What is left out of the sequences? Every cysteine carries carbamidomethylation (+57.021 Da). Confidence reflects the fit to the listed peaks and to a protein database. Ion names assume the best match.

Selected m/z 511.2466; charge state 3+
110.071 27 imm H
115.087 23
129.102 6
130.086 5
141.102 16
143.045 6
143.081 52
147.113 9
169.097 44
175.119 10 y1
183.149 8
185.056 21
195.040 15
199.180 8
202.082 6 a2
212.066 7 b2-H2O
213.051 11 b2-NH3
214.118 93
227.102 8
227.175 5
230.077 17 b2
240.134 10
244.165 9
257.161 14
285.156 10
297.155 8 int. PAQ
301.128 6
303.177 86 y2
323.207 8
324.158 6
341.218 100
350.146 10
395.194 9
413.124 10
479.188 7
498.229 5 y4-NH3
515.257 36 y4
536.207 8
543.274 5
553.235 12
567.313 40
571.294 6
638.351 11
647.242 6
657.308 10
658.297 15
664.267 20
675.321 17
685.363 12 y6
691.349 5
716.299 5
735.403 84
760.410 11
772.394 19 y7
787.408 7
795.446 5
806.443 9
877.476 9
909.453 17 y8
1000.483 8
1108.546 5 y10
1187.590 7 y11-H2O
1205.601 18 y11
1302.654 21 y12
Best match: DNPPAQHSGLPDQR, probability 0.99
Modified residues: none | Precursor mass error: +0.3 ppm | Species: Spodoptera frugiperda | Observed mass: 1530.718 Da

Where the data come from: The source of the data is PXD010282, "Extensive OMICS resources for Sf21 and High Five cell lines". Organisms in this study: Spodoptera frugiperda and Trichoplusia ni. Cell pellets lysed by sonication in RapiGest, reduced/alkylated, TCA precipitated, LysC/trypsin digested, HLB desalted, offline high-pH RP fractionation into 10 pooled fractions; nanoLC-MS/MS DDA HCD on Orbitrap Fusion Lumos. Experimental condition: strain: Sf21; material: cells; extract: tryptic peptides, high pH reversed-phase prefractionated; method: MaxQuant Andromeda peak list, HCD FTMS. The digest was prepared with trypsin. Fragment peaks have been charge-reduced to 1+ wherever their charge could be determined.